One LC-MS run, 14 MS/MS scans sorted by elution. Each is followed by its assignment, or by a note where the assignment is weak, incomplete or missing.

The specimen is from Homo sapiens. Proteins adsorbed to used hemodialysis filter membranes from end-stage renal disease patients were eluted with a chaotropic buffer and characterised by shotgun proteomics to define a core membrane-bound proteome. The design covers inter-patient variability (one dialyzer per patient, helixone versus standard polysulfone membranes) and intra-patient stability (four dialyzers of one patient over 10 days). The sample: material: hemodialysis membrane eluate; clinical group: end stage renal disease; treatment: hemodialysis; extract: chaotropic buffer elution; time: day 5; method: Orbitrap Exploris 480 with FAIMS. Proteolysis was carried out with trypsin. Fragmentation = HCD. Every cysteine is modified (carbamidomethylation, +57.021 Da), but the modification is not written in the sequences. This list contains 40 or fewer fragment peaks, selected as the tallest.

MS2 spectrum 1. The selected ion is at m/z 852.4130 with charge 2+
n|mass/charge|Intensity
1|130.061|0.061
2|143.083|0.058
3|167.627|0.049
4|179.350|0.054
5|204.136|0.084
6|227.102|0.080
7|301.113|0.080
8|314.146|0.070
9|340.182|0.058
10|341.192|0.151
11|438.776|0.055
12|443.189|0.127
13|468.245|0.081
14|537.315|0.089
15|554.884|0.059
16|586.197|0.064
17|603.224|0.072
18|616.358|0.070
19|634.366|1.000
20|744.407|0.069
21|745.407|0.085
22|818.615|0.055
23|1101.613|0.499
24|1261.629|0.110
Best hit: AAGNECPELQPPVHGK, firm
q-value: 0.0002; Protein's organism: Homo sapiens
Labelled peaks: 634.366 is y6; 1101.613 is y10; 341.192 is y3; 443.189 is b5; 1261.629 is y11; 537.315 is y5; 745.407 is y7-NH3; 204.136 is y2; 468.245 is internal PELQ; 227.102 is internal PE; 301.113 is internal GNE; 603.224 is b6; 314.146 is b4; 586.197 is b6-NH3; 143.083 is b2

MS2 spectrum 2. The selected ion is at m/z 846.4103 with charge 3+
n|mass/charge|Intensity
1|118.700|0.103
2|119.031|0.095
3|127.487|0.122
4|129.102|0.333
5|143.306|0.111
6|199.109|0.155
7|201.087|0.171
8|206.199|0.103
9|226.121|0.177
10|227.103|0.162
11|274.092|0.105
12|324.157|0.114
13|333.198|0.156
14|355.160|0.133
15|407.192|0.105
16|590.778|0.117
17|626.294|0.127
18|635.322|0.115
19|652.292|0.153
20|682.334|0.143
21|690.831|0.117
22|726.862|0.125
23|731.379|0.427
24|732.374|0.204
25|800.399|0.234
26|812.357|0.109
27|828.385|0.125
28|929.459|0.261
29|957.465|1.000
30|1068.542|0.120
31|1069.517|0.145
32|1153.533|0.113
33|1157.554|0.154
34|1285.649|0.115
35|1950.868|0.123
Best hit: AEVKKEDEPPEQAEPEPTEAWK, good
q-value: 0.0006; Protein's organism: Homo sapiens
Labelled peaks: 957.465 is y8; 731.379 is y6; 129.102 is y1-H2O; 929.459 is b8; 800.399 is b7; 201.087 is b2; 227.103 is internal EP; 333.198 is y2; 199.109 is internal PT; 1157.554 is y10; 652.292 is internal PPEQAE; 682.334 is b12-NH3^2; 355.160 is internal PEQ; 690.831 is b12^2; 324.157 is internal EPP

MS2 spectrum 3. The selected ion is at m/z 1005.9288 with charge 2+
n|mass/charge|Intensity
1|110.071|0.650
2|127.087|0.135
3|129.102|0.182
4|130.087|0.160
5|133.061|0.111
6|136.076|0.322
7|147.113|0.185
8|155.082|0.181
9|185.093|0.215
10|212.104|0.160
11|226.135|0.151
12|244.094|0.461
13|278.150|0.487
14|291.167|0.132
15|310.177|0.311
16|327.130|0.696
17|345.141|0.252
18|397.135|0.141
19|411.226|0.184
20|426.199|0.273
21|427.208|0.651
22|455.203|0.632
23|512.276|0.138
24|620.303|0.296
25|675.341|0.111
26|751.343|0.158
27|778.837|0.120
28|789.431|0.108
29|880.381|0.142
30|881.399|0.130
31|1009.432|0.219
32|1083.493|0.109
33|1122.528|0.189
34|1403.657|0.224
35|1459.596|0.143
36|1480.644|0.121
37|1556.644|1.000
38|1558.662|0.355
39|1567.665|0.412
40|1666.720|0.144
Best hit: GPYHPSECCFTYTTYK, firm
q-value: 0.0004; Protein's organism: Homo sapiens
Labelled peaks: 1556.644 is y12; 427.208 is a4; 110.071 is Imm-H; 455.203 is b4; 136.076 is Imm-Y; 310.177 is y2; 185.093 is internal PS; 147.113 is y1; 411.226 is y3; 129.102 is y1-H2O; 155.082 is b2; 130.087 is y1-NH3; 1459.596 is y11; 512.276 is y4; 127.087 is a2; 778.837 is y12^2; 675.341 is y5; 1083.493 is y8

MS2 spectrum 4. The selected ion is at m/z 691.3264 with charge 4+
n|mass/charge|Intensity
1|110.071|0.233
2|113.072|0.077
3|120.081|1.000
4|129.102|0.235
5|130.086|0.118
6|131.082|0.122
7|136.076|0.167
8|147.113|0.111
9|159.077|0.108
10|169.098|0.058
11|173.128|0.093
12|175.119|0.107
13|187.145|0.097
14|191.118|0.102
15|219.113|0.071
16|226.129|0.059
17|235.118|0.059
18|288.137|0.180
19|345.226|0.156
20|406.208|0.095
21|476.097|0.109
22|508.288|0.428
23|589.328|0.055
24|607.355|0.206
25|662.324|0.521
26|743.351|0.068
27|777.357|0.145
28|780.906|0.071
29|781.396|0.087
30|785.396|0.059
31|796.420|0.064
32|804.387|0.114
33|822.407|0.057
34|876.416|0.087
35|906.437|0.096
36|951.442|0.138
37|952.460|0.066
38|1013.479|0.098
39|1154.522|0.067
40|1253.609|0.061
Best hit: KVQYESSEPADFKVDEDGMVYAVR, good
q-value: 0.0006; Protein's organism: Homo sapiens
Labelled peaks: 120.081 is Imm-F; 508.288 is y4; 607.355 is y5; 288.137 is internal GMV; 136.076 is Imm-Y; 345.226 is y3; 951.442 is b8; 804.387 is b7-H2O; 175.119 is y1; 906.437 is y16^2; 1154.522 is y10; 169.098 is internal PA; 822.407 is b7

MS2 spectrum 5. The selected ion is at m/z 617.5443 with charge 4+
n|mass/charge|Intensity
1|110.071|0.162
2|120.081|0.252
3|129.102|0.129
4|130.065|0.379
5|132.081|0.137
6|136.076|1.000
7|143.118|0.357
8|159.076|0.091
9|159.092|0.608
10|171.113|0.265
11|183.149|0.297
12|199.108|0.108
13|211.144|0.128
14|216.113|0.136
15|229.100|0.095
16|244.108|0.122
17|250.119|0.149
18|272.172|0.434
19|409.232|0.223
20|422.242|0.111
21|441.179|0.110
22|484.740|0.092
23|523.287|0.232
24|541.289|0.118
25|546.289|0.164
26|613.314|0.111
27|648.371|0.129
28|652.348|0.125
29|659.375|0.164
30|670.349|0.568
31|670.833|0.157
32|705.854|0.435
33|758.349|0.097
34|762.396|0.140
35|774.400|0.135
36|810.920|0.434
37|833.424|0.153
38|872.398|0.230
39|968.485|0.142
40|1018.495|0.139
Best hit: GLNYYLPMVEEDEHEPKFEK, tentative
Labelled peaks: 136.076 is Imm-Y; 143.118 is a2; 171.113 is b2; 120.081 is Imm-F; 872.398 is y14^2; 110.071 is Imm-H; 129.102 is y1-H2O; 648.371 is y5; 441.179 is internal NYY; 758.349 is y12^2

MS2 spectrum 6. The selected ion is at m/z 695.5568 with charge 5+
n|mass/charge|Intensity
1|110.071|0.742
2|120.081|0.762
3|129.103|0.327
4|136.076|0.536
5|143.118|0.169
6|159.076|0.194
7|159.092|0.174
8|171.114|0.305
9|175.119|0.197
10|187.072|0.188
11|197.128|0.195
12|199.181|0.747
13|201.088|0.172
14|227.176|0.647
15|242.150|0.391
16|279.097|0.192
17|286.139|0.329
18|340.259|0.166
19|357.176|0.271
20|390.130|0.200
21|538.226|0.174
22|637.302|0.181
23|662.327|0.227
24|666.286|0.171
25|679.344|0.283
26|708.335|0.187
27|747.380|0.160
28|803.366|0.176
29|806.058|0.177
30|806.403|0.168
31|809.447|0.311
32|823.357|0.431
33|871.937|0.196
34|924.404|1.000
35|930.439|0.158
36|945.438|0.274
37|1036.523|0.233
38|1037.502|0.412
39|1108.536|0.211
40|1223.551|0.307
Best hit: LLLQYDAEIDDITLDHLTPLHVAAHCGHHR, tentative
Labelled peaks: 199.181 is a2; 110.071 is Imm-H; 227.176 is b2; 136.076 is Imm-Y; 242.150 is internal VAA; 945.438 is y8; 1036.523 is y18^2; 175.119 is y1; 871.937 is y15^2; 666.286 is y5; 340.259 is b3

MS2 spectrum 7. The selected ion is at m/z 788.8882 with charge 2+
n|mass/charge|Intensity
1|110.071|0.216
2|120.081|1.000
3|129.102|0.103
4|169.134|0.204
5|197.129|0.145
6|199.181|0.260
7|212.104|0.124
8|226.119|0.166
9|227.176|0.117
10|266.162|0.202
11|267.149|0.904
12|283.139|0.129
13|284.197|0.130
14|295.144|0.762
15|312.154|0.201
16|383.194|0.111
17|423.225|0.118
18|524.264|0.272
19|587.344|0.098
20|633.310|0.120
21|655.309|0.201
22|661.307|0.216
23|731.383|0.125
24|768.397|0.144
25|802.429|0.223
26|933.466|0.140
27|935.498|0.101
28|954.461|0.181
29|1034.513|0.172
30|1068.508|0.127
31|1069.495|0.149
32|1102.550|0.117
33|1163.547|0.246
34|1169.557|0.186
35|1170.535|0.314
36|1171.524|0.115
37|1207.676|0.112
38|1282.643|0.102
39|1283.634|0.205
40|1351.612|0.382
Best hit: FFLTNGEIMTFEK, firm
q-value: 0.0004; Protein's organism: Homo sapiens
Labelled peaks: 120.081 is Imm-F; 267.149 is a2; 295.144 is b2; 524.264 is y4; 1283.634 is b11-H2O; 655.309 is y5; 1169.557 is y10; 954.461 is y8; 768.397 is y6; 1068.508 is y9; 633.310 is y11-NH3^2; 423.225 is y3; 129.102 is y1-H2O; 1282.643 is y11
Probable co-eluting peptide: LLGMETMAWQEIR, charge 2, m/z 789.40; its peaks: 227.176 is b2; 284.197 is b3; 731.383 is y5; 933.466 is y7; 1034.513 is y8; 1163.547 is y9; 1351.612 is y11

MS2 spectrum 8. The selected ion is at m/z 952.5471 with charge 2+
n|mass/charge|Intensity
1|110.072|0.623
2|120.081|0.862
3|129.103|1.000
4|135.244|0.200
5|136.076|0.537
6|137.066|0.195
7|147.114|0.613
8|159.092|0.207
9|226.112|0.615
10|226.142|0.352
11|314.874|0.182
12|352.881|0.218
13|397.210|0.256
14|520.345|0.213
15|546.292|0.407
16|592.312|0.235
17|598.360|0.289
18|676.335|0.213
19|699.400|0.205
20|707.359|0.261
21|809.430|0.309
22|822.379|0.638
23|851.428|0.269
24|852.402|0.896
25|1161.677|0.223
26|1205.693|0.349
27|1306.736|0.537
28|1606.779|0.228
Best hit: KIENLTSAVNSLNFIIK, good
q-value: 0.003; Protein's organism: Homo sapiens
Labelled peaks: 129.103 is y1-H2O; 120.081 is Imm-F; 147.114 is y1; 1306.736 is y12; 1205.693 is y11; 598.360 is b5; 520.345 is y4; 699.400 is b6

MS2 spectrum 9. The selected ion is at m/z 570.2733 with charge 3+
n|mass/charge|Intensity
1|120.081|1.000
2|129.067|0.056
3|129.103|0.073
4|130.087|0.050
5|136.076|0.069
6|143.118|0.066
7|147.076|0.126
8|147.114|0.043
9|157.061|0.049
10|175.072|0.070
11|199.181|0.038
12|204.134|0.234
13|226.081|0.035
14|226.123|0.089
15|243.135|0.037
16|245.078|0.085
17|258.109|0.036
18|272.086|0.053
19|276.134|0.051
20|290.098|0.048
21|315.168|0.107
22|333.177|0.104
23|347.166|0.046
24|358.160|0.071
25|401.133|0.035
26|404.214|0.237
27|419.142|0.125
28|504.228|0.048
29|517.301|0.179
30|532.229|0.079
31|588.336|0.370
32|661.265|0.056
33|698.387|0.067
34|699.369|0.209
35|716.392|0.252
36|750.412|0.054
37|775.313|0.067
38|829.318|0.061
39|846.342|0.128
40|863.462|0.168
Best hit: SSDEIENAFQALAEGK, firm
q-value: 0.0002; Protein's organism: Homo sapiens
Labelled peaks: 120.081 is Imm-F; 588.336 is y6; 716.392 is y7; 404.214 is y4; 204.134 is y2; 699.369 is y7-NH3; 517.301 is y5; 863.462 is y8; 846.342 is b8; 147.076 is a2; 419.142 is b4; 315.168 is y3-H2O; 333.177 is y3; 245.078 is internal DE; 532.229 is b5; 129.103 is y1-H2O; 358.160 is internal DEI; 175.072 is b2; 775.313 is b7; 698.387 is y7-H2O; 829.318 is b8-NH3; 661.265 is b6; 272.086 is b3-H2O; 276.134 is internal FQ; 130.087 is y1-NH3; 157.061 is b2-H2O; 290.098 is b3; 504.228 is a5; 147.114 is y1; 243.135 is internal EI; 258.109 is internal AEG; 401.133 is b4-H2O

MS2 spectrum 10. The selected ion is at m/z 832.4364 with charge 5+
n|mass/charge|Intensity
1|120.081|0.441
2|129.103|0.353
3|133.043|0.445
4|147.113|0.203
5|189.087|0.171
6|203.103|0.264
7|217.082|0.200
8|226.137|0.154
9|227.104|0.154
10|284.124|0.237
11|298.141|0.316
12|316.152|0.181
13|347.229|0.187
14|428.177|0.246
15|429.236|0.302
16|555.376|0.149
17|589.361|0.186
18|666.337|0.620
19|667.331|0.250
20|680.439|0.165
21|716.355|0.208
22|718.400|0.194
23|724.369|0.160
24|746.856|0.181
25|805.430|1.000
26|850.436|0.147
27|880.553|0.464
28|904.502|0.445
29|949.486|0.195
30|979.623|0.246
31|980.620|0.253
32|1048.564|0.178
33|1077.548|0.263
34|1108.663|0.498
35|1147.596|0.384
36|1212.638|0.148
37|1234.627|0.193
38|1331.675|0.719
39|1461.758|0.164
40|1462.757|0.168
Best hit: DTVIKPLLVEPEGLEKETTFNSLLCPSGGEVSEELSLK, good
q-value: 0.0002; Protein's organism: Homo sapiens
Labelled peaks: 805.430 is y7; 1331.675 is y13; 666.337 is y13^2; 1108.663 is b10; 880.553 is b8; 133.043 is Imm-C(cam); 904.502 is y8; 120.081 is Imm-F; 1147.596 is y11; 129.103 is y1-H2O; 298.141 is b3-H2O; 429.236 is b4; 203.103 is internal TT; 980.620 is b9 iso1; 979.623 is b9; 428.177 is internal PSGGE; 284.124 is internal PEG; 147.113 is y1; 217.082 is b2; 718.400 is y6; 1234.627 is y12; 347.229 is y3; 589.361 is y5; 316.152 is b3; 189.087 is a2; 1462.757 is b26^2; 227.104 is internal EP; 1212.638 is b22-NH3^2; 850.436 is y16-H2O^2

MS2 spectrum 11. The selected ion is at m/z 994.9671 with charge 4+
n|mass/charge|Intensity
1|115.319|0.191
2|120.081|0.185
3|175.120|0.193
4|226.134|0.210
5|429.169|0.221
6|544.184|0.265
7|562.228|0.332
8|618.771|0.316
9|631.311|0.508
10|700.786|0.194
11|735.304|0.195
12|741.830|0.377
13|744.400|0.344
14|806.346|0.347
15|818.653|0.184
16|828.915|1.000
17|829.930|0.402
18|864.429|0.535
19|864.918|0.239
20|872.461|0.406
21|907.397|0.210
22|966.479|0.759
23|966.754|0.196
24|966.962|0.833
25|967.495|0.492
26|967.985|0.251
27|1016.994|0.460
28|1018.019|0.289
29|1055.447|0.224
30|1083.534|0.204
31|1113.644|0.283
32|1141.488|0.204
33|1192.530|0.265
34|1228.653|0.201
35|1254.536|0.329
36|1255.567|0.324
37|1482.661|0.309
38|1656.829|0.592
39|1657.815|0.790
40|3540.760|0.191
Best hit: YRGDQDATM[Oxidation]SILDISMMTGFAPDTDDLKQLANGVDR, good
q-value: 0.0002; Protein's organism: Homo sapiens
Labelled peaks: 828.915 is y15^2; 966.479 is y18^2; 1656.829 is y15; 864.429 is y16^2; 631.311 is y6; 1016.994 is y19^2; 872.461 is y8; 741.830 is b13^2; 806.346 is b7; 744.400 is y7; 562.228 is b10-H2O^2; 1254.536 is b11; 618.771 is b11-H2O^2; 1482.661 is b13; 1113.644 is y10; 907.397 is b8; 1228.653 is y11; 735.304 is b6; 175.120 is y1; 120.081 is Imm-F

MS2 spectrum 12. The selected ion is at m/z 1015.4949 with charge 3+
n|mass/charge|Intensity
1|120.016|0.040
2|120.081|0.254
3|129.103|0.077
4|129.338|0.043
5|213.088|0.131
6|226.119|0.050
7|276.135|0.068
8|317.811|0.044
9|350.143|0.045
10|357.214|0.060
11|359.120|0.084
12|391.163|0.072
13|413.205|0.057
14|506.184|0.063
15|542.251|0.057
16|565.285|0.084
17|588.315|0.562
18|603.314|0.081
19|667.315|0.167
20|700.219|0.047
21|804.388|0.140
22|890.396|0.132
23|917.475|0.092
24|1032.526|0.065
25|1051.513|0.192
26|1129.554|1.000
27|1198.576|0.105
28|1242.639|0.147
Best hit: KEVYM[Oxidation]PSSIFQDDFVIPDISEPGTWK, good
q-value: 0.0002
Labelled peaks: 1129.554 is y10; 588.315 is y5; 120.081 is Imm-F; 1051.513 is b9; 667.315 is b5; 1242.639 is y11; 804.388 is y7; 213.088 is internal PD; 1198.576 is b10; 917.475 is y8; 565.285 is y10^2; 359.120 is internal QDD; 603.314 is b5-CH4SO; 129.103 is y1-H2O; 391.163 is internal FQD; 276.135 is internal FQ; 357.214 is b3; 542.251 is internal PDISE; 413.205 is internal PDIS

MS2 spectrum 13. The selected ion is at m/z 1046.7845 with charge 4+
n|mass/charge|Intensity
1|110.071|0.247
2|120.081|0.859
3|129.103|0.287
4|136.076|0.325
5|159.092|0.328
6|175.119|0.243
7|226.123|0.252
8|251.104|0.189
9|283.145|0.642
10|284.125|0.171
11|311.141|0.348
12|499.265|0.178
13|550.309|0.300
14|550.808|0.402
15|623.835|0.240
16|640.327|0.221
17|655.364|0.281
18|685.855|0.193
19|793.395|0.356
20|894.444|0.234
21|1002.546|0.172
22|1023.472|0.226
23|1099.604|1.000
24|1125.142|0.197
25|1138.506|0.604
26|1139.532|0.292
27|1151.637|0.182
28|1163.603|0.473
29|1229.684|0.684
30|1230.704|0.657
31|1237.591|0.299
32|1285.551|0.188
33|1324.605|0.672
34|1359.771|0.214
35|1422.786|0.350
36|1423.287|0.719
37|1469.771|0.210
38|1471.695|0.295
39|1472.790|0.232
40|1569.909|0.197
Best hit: FYTEDGNWDLVGNNTPIFFIRDPILFPSFIHSQKR, good
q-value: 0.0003; Protein's organism: Homo sapiens
Labelled peaks: 1099.604 is y9; 120.081 is Imm-F; 1423.287 is y24^2 iso1; 1229.684 is y20^2; 283.145 is a2; 550.808 is y9^2 iso1; 1422.786 is y24^2; 311.141 is b2; 159.092 is Imm-W; 136.076 is Imm-Y; 550.309 is y9^2; 655.364 is y5; 110.071 is Imm-H; 175.119 is y1; 623.835 is y10^2; 1359.771 is y11; 1569.909 is y13; 1002.546 is y8
Probable co-eluting peptide: KDPEGLFLQDNIVAEFSVDETGQMSATAK, charge 3, m/z 1047.51; its peaks: 793.395 is y8; 894.444 is y9; 1138.506 is y11; 1324.605 is y13; 1469.771 is b13

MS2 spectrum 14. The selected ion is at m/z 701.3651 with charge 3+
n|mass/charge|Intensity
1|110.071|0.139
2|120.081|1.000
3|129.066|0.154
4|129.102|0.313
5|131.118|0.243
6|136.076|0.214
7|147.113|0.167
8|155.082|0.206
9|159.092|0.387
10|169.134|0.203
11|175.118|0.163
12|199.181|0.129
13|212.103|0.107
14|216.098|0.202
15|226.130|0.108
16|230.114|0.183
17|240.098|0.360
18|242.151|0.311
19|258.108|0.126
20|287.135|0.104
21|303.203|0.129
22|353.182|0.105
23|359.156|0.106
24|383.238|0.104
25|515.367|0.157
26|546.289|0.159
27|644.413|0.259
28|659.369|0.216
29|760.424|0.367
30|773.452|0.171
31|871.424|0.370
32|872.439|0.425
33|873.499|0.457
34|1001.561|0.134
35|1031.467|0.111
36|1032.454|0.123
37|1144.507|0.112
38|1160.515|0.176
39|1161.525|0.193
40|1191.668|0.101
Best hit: SQAYADYIGFILTLNEGVK, good
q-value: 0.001; Protein's organism: Homo sapiens
Labelled peaks: 120.081 is Imm-F; 873.499 is y8; 760.424 is y7; 129.102 is y1-H2O; 659.369 is y6; 136.076 is Imm-Y; 216.098 is b2; 147.113 is y1; 546.289 is y5; 303.203 is y3; 287.135 is b3